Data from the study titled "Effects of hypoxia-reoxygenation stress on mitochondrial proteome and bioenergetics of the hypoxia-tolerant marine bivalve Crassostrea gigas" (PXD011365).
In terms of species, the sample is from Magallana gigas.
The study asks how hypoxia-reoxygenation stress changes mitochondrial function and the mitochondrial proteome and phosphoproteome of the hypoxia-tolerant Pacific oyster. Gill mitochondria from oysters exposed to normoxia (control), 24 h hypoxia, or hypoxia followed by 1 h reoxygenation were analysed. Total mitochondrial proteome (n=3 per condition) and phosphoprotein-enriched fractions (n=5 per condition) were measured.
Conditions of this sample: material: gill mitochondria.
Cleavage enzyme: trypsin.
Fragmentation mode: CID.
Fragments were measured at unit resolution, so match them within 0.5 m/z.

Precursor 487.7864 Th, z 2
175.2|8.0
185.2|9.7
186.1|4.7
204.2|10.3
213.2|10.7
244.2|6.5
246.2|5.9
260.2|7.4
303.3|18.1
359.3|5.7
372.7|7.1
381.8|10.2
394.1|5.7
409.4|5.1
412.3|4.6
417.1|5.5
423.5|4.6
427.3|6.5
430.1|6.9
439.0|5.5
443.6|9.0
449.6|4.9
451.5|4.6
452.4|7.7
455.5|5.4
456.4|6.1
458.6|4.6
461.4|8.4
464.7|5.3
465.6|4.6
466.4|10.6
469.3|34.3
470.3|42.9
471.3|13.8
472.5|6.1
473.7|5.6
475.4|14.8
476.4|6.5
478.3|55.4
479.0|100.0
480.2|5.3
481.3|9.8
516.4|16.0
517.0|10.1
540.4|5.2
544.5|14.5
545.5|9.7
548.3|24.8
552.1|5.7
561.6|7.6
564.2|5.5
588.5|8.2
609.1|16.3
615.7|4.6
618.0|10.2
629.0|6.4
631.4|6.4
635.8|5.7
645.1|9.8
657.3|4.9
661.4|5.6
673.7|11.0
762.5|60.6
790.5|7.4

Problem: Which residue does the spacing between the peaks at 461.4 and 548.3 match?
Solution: Gap of 86.9 observed, consistent with residue mass 87.0 for serine (S).

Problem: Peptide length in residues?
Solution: The peptide is 9 residues long.

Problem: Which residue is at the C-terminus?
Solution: Arginine, symbol R.

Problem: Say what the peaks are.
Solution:
175.2  y1
185.2  a2
213.2  b2
246.2  y2
381.8  y7++
409.4  b4-H2O
427.3  b4
461.4  y4
479.0  p-H2O++
548.3  y5
661.4  y6
762.5  y7

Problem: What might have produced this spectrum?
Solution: LVTLSQSAR, 99%

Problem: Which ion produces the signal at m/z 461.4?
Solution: The ion y4 gives the peak at m/z 461.4; it corresponds to the last 4 residues (QSAR), charge 1+.